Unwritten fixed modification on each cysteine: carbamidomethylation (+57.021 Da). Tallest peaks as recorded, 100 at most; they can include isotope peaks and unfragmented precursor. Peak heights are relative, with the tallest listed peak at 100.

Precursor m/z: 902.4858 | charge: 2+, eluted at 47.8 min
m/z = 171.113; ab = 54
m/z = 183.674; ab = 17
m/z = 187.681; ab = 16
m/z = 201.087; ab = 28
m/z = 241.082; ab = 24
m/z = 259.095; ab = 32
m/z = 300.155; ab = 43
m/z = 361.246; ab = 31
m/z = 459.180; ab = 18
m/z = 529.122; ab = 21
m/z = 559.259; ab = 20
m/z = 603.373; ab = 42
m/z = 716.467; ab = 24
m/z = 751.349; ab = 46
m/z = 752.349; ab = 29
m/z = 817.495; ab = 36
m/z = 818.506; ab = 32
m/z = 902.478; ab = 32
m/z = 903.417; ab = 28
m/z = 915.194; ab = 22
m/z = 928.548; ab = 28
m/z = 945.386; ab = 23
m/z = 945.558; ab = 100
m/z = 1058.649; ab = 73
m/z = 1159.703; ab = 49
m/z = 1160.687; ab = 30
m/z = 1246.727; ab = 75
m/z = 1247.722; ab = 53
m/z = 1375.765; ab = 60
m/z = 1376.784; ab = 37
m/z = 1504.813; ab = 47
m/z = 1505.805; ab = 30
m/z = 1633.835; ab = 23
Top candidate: VAEEESTLQTLLETLK (99%)
PTMs: none; Elemental formula: C78H134N18O30; Calculated monoisotopic mass: 1802.9513 Da; Explained intensity: 75%; Cleavages seen: 11 of 15; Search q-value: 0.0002; Order not fixed by the main ion series: V1-A2, L12-E13, T14-K16
Ions assigned: 945.558 [y8], 1246.727 [y11], 1058.649 [y9], 1375.765 [y12], 171.113 [b2], 1247.722 [y11 iso1], 1159.703 [y10], 1504.813 [y13], 300.155 [b3], 603.373 [y5], 817.495 [y7], 818.506 [y7 iso1], 259.095 [int EE], 902.478 [precursor(2+)], 361.246 [y3], 1505.805 [y13 iso1], 201.087 [int AE], 928.548 [y8-17], 241.082 [int EE-18], 716.467 [y6], 1633.835 [y14]

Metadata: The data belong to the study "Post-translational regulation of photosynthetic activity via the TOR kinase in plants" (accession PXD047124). Taxon: Nicotiana benthamiana. The sample: material: leaf; treatment: biotin labelling; extract: streptavidin enrichment of biotinylated proteins. Proteins were cut into peptides with trypsin. The instrument was Q Exactive, and the fragmentation method was HCD.